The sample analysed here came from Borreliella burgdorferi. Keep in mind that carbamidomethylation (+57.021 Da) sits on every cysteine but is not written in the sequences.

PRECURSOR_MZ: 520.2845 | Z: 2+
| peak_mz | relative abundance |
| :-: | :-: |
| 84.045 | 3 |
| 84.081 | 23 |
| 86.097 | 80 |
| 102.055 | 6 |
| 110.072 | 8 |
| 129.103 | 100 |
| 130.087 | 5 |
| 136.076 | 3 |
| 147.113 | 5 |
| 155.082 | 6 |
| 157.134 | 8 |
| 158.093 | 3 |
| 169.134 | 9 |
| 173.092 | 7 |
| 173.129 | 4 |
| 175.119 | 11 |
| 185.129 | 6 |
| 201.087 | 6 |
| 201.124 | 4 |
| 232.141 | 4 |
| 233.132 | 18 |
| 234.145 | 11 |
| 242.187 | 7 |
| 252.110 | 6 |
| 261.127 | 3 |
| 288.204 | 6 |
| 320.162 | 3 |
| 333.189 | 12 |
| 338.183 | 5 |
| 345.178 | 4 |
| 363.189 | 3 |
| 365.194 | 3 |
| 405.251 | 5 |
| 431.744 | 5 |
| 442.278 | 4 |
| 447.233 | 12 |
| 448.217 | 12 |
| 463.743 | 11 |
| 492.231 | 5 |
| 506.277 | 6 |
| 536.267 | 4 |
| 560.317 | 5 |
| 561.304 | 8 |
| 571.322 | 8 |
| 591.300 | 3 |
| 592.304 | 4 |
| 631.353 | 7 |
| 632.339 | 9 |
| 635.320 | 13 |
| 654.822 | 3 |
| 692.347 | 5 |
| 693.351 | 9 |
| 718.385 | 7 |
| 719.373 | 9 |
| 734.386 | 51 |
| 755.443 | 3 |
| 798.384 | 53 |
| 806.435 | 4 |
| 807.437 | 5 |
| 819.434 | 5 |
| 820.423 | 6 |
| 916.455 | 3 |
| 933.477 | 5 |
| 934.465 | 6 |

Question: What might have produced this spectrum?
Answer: LKYEAM[Oxidation]LR
ID confidence: 99%

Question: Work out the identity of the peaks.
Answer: {"84.05": "imm E-H2O", "84.08": "imm K-NH3", "86.10": "imm L/I", "102.06": "imm E", "136.08": "imm Y", "158.09": "y1-NH3", "175.12": "y1", "242.19": "b2", "288.20": "y2", "405.25": "b3", "431.74": "y7-CH4SO(2+)", "442.28": "y4-CH4SO", "463.74": "y7(2+)", "506.28": "y4", "571.32": "y5-CH4SO", "635.32": "y5", "734.39": "y6-CH4SO", "798.38": "y6"}

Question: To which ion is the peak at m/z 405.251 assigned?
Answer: At m/z 405.251 the ion is b3, which denotes the first 3 residues (LKY), charge 1+.

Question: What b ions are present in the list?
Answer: b2 and b3.